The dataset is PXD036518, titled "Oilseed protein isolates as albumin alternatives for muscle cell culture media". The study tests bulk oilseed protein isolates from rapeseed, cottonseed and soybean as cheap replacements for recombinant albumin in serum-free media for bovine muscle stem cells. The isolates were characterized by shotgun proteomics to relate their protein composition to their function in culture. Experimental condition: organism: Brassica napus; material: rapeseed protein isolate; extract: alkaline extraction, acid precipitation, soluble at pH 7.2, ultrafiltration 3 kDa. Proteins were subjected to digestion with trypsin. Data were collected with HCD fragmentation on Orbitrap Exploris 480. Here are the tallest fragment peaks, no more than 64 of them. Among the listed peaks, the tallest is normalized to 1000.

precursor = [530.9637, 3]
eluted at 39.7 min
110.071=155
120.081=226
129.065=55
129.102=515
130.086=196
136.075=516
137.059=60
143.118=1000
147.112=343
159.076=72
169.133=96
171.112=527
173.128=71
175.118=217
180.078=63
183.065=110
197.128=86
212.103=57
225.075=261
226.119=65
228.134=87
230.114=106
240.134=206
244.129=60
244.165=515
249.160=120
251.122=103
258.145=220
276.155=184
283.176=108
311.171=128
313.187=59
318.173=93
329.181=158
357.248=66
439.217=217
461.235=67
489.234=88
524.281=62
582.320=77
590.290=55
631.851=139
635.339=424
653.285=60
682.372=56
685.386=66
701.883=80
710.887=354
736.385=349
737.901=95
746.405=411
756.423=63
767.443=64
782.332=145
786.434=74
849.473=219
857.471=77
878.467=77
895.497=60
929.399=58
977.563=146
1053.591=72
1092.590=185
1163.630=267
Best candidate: VAGTVADKLTPVYEK (99%)
Mods: none
Formula: C72H119N17O23
Precursor error: +1.8 ppm
Bond coverage: 14 of 14
Identified fragments: 147.112 -> y1, 276.155 -> y2, 439.217 -> y3, 635.339 -> y5, 318.173 -> y5++, 736.385 -> y6, 849.473 -> y7, 977.563 -> y8, 1092.590 -> y9, 1163.630 -> y10, 582.320 -> y10++, 631.851 -> y11++, 682.372 -> y12++, 710.887 -> y13++, 746.405 -> y14++, 171.112 -> b2, 228.134 -> b3, 329.181 -> b4, 1053.591 -> b11, 129.102 -> y1-H2O, 130.086 -> y1-NH3, 258.145 -> y2-H2O, 701.883 -> y13-H2O++, 311.171 -> b4-H2O, 143.118 -> a2, 129.065 -> int. AG, 159.076 -> int. GT, 169.133 -> int. PV-CO, 197.128 -> int. PV, 212.103 -> int. AGT-H2O, 230.114 -> int. AGT, 244.129 -> int. DK, 461.235 -> int. TPVY, 489.234 -> int. PVYE, 136.075 -> immonium Y